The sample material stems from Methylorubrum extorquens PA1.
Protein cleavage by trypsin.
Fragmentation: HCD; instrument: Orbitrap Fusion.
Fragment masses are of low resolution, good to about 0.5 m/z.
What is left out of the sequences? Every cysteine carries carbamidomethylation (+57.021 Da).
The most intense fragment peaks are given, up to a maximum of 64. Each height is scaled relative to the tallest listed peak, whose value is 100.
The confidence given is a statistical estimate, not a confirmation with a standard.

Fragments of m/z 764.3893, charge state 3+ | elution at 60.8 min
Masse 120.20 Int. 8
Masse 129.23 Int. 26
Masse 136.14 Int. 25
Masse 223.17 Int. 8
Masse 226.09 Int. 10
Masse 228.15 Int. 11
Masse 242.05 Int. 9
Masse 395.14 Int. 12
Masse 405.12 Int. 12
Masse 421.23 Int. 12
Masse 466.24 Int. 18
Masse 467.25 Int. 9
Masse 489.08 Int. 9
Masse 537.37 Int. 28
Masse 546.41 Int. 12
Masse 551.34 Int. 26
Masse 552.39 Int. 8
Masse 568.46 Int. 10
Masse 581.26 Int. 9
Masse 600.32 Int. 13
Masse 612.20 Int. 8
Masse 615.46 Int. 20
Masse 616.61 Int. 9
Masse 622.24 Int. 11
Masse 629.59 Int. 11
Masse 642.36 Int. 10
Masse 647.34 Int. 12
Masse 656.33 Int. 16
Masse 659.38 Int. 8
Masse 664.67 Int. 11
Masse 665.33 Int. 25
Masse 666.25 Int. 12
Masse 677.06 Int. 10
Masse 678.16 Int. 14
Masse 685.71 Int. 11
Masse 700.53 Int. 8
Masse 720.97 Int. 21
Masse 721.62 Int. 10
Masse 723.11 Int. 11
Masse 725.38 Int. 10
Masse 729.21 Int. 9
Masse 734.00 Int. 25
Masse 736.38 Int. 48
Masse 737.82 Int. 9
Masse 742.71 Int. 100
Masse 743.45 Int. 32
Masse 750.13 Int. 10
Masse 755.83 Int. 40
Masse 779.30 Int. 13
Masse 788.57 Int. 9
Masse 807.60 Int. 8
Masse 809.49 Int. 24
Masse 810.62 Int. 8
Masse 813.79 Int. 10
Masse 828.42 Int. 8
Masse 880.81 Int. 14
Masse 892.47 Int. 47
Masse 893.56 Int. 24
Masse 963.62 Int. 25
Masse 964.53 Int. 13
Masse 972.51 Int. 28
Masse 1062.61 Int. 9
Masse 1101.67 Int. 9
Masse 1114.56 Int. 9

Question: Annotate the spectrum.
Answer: imm(Y) 136.14, b2 228.15, y3 395.14, y4 466.24, y5 537.37, b10++ 551.34, b11++ 615.46, y6-H2O 647.34, y6 665.33, y6 M+1 666.25, b13++ 700.53, b14++ 729.21, y7 736.38, b8 809.49, b8 M+1 810.62, y9 892.47, y9 M+1 893.56, y10 963.62, y10 M+1 964.53, b9 972.51, y11 1062.61, b10 or y21-H2O++ 1101.67

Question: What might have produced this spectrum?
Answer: ARPQVEGAYEQVAGVAQAAYGR
Confidence: 99%
Also possible: -